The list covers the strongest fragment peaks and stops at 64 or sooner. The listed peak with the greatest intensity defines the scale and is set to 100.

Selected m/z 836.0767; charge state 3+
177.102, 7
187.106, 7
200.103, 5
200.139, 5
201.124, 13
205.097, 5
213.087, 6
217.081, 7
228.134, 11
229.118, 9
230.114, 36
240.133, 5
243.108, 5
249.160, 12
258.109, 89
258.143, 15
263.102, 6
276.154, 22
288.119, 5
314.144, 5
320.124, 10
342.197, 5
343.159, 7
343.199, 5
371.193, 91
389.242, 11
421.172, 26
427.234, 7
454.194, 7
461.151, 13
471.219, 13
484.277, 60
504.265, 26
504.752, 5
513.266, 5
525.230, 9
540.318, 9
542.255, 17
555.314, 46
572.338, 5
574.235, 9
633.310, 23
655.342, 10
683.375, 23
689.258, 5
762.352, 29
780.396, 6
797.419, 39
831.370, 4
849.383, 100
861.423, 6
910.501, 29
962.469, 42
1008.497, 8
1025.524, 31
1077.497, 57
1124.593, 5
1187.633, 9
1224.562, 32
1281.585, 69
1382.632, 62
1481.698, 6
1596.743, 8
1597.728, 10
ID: [+57.0215]-AEILAQNLDVTGFDISEEDIEK - 65%; or AE[+57.0215]ILAQNLDVTGFDISEEDIEK - 5%
The peaks do not settle the modification site.
Observed mass: 2505.208 Da
Annotation, taking the likeliest candidate:
ion	m/z
y7	849.383
b3	371.193
b2	258.109
y11	1281.585
y12	1382.632
b4	484.277
y9	1077.497
b5	555.314
y8	962.469
b7	797.419
a2	230.114
y10	1224.562
b9	1025.524
b8	910.501
y6	762.352
y4	504.265
TGFD internal	421.172
b6	683.375
y5	633.310
y2	276.154
y2-H2O	258.143
QNLD internal	471.219
VT internal	201.124
SEED internal	461.151
NL internal	228.134
y3	389.242
GFD internal	320.124
LD internal	229.118
b9-NH3	1008.497
y14	1596.743
GF-CO internal	177.102
NLD internal	343.159
SE internal	217.081
b7-NH3	780.396
y13	1481.698
FD internal	263.102
AQ internal	200.103
QN internal	243.108
AQN internal	314.144
b10	1124.593
a3	343.199
GF internal	205.097
NL-CO internal	200.139
y7-H2O	831.370

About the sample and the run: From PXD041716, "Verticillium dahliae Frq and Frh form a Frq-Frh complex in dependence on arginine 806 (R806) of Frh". Species of origin: Verticillium dahliae JR2. The study tests whether the clock proteins Frq and Frh of the plant pathogenic fungus Verticillium dahliae form a complex, and whether this depends on arginine 806 of Frh. GFP pull-downs from strains expressing Frh-GFP or Frh(R806H)-GFP were compared with a wild-type control carrying free GFP, in three biological replicates. Recorded for this sample: strain: JR2; material: mycelium; medium: simulated xylem medium; time: 2 days; extract: GFP pull-down eluate. Proteins were digested with trypsin. Spectra were acquired on Q Exactive HF. The peak lists were processed by MaxQuant, which moves fragments of known charge to their 1+ m/z.